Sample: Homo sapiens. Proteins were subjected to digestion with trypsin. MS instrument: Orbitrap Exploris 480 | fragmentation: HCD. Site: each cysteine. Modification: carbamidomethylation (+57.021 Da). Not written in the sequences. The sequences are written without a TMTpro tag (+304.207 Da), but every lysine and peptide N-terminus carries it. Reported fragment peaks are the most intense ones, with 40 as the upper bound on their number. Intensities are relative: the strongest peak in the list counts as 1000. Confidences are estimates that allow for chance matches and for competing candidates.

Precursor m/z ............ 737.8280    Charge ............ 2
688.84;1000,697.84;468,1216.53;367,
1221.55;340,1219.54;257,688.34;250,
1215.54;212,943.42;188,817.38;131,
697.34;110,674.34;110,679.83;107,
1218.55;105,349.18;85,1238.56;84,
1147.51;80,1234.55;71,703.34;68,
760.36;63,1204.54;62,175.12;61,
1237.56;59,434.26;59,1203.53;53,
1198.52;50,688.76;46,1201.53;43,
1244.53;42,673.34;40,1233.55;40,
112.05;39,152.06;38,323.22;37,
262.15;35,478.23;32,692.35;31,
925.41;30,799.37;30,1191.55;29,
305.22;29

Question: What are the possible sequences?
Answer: EGS[Phospho]GGPQESSR (99%)

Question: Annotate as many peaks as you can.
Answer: y1 at 175.12 | y2 at 262.15 | cleaved tag at 305.22 | y3 at 349.18 | b1 at 434.26 | y4 at 478.23 | b5-H3PO4 at 674.34 | precursor-H3PO4 2+ at 688.84 | y6 at 703.34 | y7 at 760.36 | y8-H2O at 799.37 | y8 at 817.38 | y10-H3PO4 at 943.42

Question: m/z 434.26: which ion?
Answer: m/z: 434.26 | Ion: b1 | Description: the first residue (E), charge 1+

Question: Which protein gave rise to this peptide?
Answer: Serine/threonine-protein kinase PAK 4 (PAK4, O96013), residues 165 to 175.